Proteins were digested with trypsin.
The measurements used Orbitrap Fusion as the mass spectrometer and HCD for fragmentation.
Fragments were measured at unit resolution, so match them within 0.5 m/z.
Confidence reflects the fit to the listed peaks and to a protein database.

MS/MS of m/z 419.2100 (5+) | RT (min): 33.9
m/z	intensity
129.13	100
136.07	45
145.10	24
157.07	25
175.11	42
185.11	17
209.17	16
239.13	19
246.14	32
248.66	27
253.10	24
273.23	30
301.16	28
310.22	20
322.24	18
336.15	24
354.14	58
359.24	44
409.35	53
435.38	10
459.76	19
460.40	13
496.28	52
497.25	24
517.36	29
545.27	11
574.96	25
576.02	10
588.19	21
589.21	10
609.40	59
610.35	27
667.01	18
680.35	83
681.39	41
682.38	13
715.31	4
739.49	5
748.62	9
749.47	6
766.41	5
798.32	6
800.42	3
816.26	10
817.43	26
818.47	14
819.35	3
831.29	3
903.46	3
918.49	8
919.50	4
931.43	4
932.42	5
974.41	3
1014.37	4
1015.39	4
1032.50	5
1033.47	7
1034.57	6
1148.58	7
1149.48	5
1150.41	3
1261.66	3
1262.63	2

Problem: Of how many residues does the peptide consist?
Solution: Number of residues: 19.

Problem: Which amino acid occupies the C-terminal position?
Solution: R, that is, arginine.

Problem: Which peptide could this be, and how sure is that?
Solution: SGVTDHYALDDTHALHLAR
ID confidence: very high, 99%
Other candidates: none

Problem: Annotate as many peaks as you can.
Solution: Imm-Y at 136.07, b2 at 145.10, y1-H2O at 157.07, y1 at 175.11, y2 at 246.14, y4^2 at 248.66, y3 at 359.24, y7^2 at 409.35, y8^2 at 459.76, y4 at 496.28, y9^2 at 517.36, y14^3 at 545.27, y10^2 at 574.96, b11^2 at 588.19, y5 at 609.40, y5 13C at 610.35, y12^2 at 667.01, y6 at 680.35, y6 13C at 681.39, y13-H2O^2 at 739.49, y13^2 at 748.62, y7-NH3 at 800.42, y7 at 817.43, y7 13C at 818.47, b8 at 831.29, y8 at 918.49, y8 13C at 919.50, y17^2 at 974.41, y9 at 1033.47, y10 at 1148.58, y10 13C at 1149.48, y11 at 1261.66, y11 13C at 1262.63

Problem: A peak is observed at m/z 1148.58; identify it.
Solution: The identity of the m/z 1148.58 peak is y10: the last 10 residues (DDTHALHLAR), charge 1+.

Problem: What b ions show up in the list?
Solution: b2, b8 and b11.